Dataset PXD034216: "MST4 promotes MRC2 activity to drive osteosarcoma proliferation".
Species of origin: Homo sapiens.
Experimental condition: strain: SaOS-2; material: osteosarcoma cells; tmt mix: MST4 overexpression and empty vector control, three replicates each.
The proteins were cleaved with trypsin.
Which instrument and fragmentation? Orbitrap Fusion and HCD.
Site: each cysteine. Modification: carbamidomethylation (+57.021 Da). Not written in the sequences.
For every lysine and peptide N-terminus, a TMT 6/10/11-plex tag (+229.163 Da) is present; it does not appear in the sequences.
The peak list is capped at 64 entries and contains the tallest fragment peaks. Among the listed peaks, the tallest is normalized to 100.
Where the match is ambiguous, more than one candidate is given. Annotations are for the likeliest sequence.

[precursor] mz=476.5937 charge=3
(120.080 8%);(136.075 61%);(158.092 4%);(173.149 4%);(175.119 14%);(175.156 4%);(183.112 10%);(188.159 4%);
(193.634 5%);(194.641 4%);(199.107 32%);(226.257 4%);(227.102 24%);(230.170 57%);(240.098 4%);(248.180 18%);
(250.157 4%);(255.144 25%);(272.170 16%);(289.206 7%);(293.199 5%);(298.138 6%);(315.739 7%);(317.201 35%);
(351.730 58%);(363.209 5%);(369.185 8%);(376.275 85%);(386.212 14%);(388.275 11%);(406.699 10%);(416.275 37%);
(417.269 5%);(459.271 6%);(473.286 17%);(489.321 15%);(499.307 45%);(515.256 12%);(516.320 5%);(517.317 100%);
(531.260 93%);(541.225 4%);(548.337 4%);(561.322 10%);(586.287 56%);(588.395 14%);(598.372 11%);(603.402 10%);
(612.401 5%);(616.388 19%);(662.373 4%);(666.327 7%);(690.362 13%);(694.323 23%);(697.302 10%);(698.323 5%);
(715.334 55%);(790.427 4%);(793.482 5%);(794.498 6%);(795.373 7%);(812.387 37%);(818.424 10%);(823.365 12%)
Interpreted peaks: y1 +R at 175.119 | y2 +P at 272.170 | y3 +N at 386.212 | y4 +E at 515.256 | y5 +A at 586.287 | y6 +E at 715.334 | y7 +P at 812.387 | y7^2 at 406.699 | b1 +S at 317.201 | b2 +V at 416.275 | b3 +T at 517.317 | b4 +V at 616.388 | y1-NH3 at 158.092 | y2-NH3 at 255.144 | y3-NH3 at 369.185 | b3-H2O at 499.307 | b4-H2O at 598.372 | a1 at 289.206 | a2 at 388.275 | a3 at 489.321 | PE-CO internal at 199.107 | PE internal at 227.102 | PEA internal at 298.138 | PEAEN internal at 541.225 | whole tag at 230.170
Top hit: SVTVPEAENPR (almost certain)
Modifications: only the fixed ones; Molecular formula: C58[13C]4H103N16[15N]O21; Calculated monoisotopic mass: 1426.7619 Da; Precursor error: -1.8 ppm; Intensity explained: 54%; Bonds covered: 10 of 10; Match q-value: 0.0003; Observed mass: 1426.759 Da